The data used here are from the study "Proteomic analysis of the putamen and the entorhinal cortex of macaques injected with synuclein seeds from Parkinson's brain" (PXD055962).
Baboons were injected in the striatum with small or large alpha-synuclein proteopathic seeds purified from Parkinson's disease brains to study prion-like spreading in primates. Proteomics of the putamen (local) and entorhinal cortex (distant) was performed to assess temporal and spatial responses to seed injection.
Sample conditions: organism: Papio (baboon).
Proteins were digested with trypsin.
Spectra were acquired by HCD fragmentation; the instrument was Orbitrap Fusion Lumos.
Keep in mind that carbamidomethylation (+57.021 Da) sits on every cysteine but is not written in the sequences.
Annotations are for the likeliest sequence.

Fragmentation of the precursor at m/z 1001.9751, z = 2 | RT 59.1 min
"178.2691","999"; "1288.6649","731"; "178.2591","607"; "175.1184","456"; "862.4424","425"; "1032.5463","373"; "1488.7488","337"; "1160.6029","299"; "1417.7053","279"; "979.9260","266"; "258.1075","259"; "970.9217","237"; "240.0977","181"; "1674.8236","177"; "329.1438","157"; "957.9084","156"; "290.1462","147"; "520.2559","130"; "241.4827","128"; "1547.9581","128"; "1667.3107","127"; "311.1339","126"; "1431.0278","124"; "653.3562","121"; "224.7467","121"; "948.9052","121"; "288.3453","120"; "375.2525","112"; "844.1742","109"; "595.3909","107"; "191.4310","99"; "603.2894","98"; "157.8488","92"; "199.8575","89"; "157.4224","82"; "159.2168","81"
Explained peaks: 175.1184 y1; 240.0977 b2-H2O; 258.1075 b2; 290.1462 y2; 311.1339 b3-H2O; 329.1438 b3; 520.2559 y4; 862.4424 y7; 1032.5463 y9; 1160.6029 y10; 1288.6649 y12; 1417.7053 y13; 1488.7488 y14; 1674.8236 y16
Likeliest peptide: EQAGEAEGAQAVTQLMVDR [0.99]
Molecular formula: C81H135N25O32S
Calculated monoisotopic mass: 2001.9426 Da
Precursor mass error: -3.5 ppm
Share of listed intensity explained: 50%
Precursor neutral mass: 2001.936 Da
Residues whose order the peaks leave open: E1-Q2, G4-E5, G8-A9, A11-V12, T13-L15, M16-V17